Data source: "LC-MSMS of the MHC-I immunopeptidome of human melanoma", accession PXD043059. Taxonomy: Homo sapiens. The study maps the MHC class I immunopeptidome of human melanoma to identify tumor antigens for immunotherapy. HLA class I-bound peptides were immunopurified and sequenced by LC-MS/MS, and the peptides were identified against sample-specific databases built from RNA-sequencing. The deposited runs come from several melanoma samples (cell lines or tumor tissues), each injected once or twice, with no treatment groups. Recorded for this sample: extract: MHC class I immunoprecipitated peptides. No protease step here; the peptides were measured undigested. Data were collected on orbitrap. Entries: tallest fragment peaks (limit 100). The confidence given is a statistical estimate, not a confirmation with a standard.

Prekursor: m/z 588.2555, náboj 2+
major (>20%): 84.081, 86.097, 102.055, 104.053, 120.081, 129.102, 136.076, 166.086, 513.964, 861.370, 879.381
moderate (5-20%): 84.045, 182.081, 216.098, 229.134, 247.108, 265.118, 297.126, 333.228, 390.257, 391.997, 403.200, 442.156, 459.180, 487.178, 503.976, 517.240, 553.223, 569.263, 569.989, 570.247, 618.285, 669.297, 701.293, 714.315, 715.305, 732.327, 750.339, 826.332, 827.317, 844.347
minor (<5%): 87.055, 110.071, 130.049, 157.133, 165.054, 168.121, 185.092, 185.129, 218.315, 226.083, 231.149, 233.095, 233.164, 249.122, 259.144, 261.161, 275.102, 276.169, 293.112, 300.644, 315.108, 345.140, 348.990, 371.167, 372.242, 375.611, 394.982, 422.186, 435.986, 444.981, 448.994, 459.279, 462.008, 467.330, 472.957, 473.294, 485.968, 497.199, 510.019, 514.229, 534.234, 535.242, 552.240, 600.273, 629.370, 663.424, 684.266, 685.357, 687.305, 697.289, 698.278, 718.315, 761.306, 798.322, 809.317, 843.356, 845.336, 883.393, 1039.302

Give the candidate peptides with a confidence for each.
EYKNTNEMF
Conf.: secure, 99%

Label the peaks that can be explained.
m/z 84.045: Imm-E-H2O
m/z 84.081: Imm-K-NH3
m/z 87.055: Imm-N
m/z 102.055: a_1+
m/z 104.053: Imm-M
m/z 120.081: Imm-F
m/z 136.076: Imm-Y
m/z 166.086: y_1+
m/z 216.098: NT internal
m/z 265.118: a_2+
m/z 275.102: b_2-H2O+
m/z 293.112: b_2+
m/z 297.126: y_2+
m/z 345.140: TNE internal
m/z 403.200: b_3-H2O+
m/z 459.180: NTNE internal
m/z 497.199: b_8-NH3++
m/z 517.240: b_4-H2O+
m/z 535.242: b_4+
m/z 618.285: b_5-H2O+
m/z 732.327: b_6-H2O+
m/z 750.339: b_6+
m/z 861.370: b_7-H2O+
m/z 879.381: b_7+
m/z 883.393: y_7+